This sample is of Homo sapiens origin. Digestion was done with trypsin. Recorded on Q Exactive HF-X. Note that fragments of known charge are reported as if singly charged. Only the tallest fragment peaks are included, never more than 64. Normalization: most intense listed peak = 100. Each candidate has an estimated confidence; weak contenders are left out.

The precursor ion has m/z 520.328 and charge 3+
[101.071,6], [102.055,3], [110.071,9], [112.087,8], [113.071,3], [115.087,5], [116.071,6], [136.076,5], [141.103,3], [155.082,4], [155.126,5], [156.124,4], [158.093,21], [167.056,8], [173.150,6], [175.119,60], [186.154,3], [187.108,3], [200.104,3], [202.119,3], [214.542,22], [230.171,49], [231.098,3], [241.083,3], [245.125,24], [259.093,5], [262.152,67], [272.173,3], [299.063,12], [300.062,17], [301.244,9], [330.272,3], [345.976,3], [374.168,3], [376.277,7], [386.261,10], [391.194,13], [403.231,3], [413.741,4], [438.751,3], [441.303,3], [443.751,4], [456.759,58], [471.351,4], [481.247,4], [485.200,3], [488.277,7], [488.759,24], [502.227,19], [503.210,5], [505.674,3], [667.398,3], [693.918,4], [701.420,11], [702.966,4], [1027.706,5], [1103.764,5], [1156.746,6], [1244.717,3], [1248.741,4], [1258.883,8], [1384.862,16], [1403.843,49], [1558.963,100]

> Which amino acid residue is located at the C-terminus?
Arginine, R.

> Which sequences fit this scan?
LK[TMT6plex]QAK[TMT6plex]ELDR
Confidence: highly likely

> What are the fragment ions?
1558.96 -> precursor, 175.12 -> y1, 230.17 -> cleaved tag, 158.09 -> y1-NH3, 1384.86 -> b8, 112.09 -> imm R-NH3, 1156.75 -> b6, 101.07 -> imm Q, 1027.71 -> b5, 471.35 -> b2, 403.23 -> y3, 102.06 -> imm E, 202.12 -> y3^2

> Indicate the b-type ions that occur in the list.
b2, b5, b6 and b8.

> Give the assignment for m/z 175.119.
The peak at m/z 175.119 comes from y1, that is, the last residue (R), charge 1+.